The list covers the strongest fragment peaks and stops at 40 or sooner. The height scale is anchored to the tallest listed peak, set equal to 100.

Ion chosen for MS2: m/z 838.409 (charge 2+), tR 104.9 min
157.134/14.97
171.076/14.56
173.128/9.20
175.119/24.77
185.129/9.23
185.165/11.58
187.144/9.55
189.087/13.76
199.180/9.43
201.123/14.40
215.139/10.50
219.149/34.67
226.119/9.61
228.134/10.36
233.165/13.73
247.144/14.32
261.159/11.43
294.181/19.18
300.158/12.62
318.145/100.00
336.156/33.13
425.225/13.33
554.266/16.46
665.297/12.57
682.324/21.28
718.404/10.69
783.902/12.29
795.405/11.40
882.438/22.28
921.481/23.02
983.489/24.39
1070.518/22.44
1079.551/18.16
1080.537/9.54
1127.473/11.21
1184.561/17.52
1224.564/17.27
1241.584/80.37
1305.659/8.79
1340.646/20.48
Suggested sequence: STFVGNSTSIQEMFK
Conf.: 0.99
Elemental formula: C73H114N18O25S | Backbone bonds with an ion: 12 of 14 | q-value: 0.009 | From protein: Tubulin beta chain (A1YZ12) | Neutral mass: 1674.803 Da | Termini: one end was not made by the enzyme
Marked peaks: 318.145 (b3-H2O); 1241.584 (y11); 219.149 (int. FV-CO); 336.156 (b3); 983.489 (y8); 1070.518 (y9); 882.438 (y7); 682.324 (y5); 1340.646 (y12); 294.181 (y2); 1184.561 (y10); 1224.564 (y11-NH3); 554.266 (y4); 171.076 (b2-H2O); 201.123 (int. SI); 247.144 (int. FV); 189.087 (b2); 425.225 (y3); 665.297 (y5-NH3); 795.405 (y6); 173.128 (int. SI-CO)

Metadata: Proteins were subjected to digestion with trypsin. Acquisition was done on Q Exactive.